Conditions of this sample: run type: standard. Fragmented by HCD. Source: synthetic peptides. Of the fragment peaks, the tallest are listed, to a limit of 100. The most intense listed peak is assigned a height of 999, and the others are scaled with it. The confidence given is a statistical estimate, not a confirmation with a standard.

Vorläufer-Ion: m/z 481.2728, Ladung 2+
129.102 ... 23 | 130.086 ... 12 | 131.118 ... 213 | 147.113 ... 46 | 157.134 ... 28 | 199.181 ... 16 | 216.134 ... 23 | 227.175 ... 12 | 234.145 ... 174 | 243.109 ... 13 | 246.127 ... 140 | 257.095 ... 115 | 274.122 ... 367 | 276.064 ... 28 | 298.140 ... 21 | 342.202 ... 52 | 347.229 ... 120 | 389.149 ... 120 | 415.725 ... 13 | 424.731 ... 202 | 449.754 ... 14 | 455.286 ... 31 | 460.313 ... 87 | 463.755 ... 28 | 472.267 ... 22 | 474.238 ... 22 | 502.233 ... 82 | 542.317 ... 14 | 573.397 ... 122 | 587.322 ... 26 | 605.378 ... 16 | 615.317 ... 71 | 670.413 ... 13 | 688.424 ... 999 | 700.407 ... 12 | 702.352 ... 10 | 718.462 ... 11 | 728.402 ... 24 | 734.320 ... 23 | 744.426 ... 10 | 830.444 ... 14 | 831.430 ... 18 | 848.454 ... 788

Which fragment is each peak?
129.102 → y1-H2O
130.086 → y1-NH3
147.113 → y1
199.181 → internal LL-CO
216.134 → y2-H2O
227.175 → internal LL
234.145 → y2
246.127 → a2
274.122 → b2
276.064 → internal C[Carbamidomethyl]D
342.202 → internal DLL
347.229 → y3
389.149 → b3
415.725 → y7-H2O^2
424.731 → y7^2
455.286 → internal DLLL
460.313 → y4
472.267 → parent-H2O^2
474.238 → a4
502.233 → b4
573.397 → y5
587.322 → a5
615.317 → b5
670.413 → y6-H2O
688.424 → y6
700.407 → a6
728.402 → b6
830.444 → y7-H2O
831.430 → y7-NH3
848.454 → y7

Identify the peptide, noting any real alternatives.
1) LC[Carbamidomethyl]DLLLSK (0.99)

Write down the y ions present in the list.
y1, y2, y3, y4, y5, y6 and y7.

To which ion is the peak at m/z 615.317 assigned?
For m/z 615.317, the assignment is b5: the first 5 residues (LCDLL), charge 1+.

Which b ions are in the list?
b2, b3, b4, b5 and b6.

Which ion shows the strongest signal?
Identity of m/z 688.424: y6 - the last 6 residues (DLLLSK), charge 1+.